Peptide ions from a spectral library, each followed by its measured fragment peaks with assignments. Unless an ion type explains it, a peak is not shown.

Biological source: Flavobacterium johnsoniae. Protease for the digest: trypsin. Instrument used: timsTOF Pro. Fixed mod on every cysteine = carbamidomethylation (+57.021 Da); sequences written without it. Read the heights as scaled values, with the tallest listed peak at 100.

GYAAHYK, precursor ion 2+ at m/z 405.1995
[221.092,3] [b2]
[273.136,4] [internal HY-CO]
[280.139,37] [internal AAH]
[295.163,2] [y5^2]
[301.130,11] [internal HY]
[310.175,16] [y2]
[372.167,9] [internal AHY]
[429.226,3] [y3-H2O]
[443.207,12] [internal YAAH]
[447.238,32] [y3]
[518.270,27] [y4]
[589.309,100] [y5]
P(correct): 95%

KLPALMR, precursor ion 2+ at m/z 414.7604
[214.193,1] [a2]
[289.136,1] [y2-NH3]
[306.156,1] [y2]
[402.221,2] [y3-NH3]
[419.242,4] [y3]
[490.283,20] [y4]
[587.331,100] [y5]
[683.399,3] [y6-NH3]
[700.410,4] [y6]
P(correct): 99%

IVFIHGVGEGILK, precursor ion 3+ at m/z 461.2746
[430.304,20] [y4]
[455.262,81] [y9^2]
[616.371,8] [y6]
[715.431,17] [y7]
[772.460,100] [y8]
[909.515,80] [y9]
[1009.555,12] [b10]
[1022.612,49] [y10]
[1169.666,36] [y11]
[1250.718,19] [y12-H2O]
[1268.741,43] [y12]
P(correct): 90%